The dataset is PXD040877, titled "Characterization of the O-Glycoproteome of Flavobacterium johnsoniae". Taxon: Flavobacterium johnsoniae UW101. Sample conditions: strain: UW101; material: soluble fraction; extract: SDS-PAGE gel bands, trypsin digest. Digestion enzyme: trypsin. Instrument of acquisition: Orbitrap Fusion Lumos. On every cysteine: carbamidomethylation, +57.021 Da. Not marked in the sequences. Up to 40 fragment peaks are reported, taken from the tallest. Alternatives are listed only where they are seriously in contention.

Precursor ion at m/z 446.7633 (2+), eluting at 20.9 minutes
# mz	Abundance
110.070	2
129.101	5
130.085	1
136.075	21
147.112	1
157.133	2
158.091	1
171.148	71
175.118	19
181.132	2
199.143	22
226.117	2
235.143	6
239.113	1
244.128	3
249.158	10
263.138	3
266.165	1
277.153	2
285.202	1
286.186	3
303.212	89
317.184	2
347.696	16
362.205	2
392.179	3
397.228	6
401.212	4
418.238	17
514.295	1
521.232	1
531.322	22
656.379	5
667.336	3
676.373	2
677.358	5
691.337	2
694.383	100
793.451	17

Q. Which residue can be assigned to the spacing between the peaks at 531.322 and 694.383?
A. The gap comes to 163.061. The residue that fits is tyrosine (Y), residue mass 163.063.

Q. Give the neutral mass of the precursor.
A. 891.512 Da; that is (m/z − 1.00728) times 2.

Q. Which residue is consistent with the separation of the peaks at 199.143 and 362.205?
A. Spacing 163.062 -> tyrosine (Y), residue mass 163.063.

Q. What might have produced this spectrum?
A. VVYIDKR
ID confidence: 0.99

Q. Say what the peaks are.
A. 136.075 is imm Y | 158.091 is y_1-NH3 | 171.148 is a_2 | 175.118 is y_1 | 181.132 is b_2-H2O | 199.143 is b_2 | 235.143 is internal-VY-CO | 244.128 is internal-DK | 249.158 is internal-YI-CO | 263.138 is internal-VY | 266.165 is y_4(2+) | 277.153 is internal-YI | 285.202 is y_2-H2O | 286.186 is y_2-NH3 | 303.212 is y_2 | 347.696 is y_5(2+) | 362.205 is b_3 | 392.179 is internal-YID | 397.228 is y_6(2+) | 401.212 is y_3-NH3 | 418.238 is y_3 | 514.295 is y_4-NH3 | 531.322 is y_4 | 676.373 is y_5-H2O | 677.358 is y_5-NH3 | 694.383 is y_5 | 793.451 is y_6

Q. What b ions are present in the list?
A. b2 and b3.